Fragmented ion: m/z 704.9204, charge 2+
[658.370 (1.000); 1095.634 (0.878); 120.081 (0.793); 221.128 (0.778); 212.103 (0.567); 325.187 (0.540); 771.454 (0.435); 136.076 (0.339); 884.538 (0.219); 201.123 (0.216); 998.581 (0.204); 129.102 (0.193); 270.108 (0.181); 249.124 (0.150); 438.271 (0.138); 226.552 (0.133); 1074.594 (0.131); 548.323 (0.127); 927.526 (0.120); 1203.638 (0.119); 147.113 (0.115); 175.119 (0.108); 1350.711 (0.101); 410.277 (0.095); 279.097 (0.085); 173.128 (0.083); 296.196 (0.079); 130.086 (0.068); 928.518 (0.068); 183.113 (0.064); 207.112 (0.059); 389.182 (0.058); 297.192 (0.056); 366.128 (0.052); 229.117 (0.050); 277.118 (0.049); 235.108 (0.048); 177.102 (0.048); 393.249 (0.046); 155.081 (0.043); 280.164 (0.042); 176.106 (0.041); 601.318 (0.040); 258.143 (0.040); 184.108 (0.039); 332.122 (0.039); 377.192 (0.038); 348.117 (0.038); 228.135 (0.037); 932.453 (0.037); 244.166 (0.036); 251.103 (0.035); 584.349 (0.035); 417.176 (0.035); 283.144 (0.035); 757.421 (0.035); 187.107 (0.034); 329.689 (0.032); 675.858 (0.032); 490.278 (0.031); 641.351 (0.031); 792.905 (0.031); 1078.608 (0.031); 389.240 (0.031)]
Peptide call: ISIPNILPAIAMR (firm, 99%)
Molecular formula: C64H113N17O16S
Mass error: -0.7 ppm
Share of listed intensity explained: 45%
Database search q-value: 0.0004
Protein: Lon protease (lon, H9UA14)
Residues: 31-43
Organism: Fervidobacterium pennivorans
What each peak is: {"a2": 173.13, "y1": 175.12, "b2-H2O": 183.11, "b2": 201.12, "b3-H2O": 296.20, "internal IPN": 325.19, "y6²⁺": 329.69, "y3": 377.19, "b4-H2O": 393.25, "internal IPNI": 438.27, "y4": 490.28, "y10²⁺": 548.32, "y6": 658.37, "y7": 771.45, "y8": 884.54, "y9": 998.58, "y10-NH3": 1078.61, "y10": 1095.63}
Likely co-fragmented peptide: TFYDSFFEFGLRPDIEK, charge 3, m/z 704.34; its peaks: y1 147.11, b2 249.12, y3 389.24, y5 601.32, y6 757.42, y8 927.53, y9 1074.59, y10 1203.64, y11 1350.71

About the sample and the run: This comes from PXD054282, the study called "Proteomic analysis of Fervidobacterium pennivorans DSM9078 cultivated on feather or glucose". The sample was prepared from Fervidobacterium pennivorans DSM 9078. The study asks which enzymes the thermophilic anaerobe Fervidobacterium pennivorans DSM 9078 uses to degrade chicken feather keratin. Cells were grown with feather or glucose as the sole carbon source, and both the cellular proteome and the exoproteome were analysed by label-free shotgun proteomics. The sample: strain: DSM 9078; genome: CP003260. Proteolysis was carried out with trypsin. Spectra were acquired on Orbitrap Exploris 480.